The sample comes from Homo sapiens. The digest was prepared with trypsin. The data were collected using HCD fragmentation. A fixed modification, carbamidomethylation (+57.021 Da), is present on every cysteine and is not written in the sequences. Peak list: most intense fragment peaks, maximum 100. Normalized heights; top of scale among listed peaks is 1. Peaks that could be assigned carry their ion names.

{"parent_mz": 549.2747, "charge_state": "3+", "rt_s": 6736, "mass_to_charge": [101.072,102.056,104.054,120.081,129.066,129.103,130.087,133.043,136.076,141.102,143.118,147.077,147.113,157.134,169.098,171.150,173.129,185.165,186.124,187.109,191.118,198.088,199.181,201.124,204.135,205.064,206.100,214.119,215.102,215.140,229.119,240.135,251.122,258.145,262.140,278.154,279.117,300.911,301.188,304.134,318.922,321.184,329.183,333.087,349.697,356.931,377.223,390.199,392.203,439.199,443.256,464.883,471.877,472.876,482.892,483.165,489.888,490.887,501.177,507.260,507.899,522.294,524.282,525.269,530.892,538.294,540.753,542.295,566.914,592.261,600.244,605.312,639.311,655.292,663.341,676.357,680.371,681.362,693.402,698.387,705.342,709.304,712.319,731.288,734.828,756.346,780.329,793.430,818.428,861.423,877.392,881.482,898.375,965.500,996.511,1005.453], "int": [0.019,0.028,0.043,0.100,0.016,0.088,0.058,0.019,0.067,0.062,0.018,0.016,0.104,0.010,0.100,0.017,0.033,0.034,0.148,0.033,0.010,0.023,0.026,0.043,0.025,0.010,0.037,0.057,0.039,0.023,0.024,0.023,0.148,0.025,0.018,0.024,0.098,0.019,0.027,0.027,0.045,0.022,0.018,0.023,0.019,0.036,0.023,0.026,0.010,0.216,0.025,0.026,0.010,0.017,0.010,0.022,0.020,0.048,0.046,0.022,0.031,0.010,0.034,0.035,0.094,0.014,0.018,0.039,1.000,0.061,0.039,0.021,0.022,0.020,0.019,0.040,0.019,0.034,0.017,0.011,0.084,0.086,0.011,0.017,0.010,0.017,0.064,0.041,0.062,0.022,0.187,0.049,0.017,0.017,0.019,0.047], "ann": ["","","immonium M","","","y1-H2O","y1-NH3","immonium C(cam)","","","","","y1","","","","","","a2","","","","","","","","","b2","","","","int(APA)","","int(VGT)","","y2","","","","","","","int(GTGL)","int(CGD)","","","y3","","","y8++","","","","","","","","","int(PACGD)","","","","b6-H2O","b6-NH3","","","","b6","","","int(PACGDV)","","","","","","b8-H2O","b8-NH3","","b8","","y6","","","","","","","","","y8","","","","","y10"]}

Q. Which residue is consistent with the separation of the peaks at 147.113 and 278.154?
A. They sit 131.041 apart, and that matches methionine (M) (residue mass 131.040).

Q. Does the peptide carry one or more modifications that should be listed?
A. No, none to report.

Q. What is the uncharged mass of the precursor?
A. The expression (m/z − 1.00728) × 3 evaluates to 1644.802 Da.

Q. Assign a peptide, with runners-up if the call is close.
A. NVGTGLVGAPACGDVMK
Posterior probability: 99%

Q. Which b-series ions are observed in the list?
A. b2, b6 and b8.

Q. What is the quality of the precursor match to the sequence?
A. That is an error of +3.6 ppm, since the calculated m/z is 549.2727.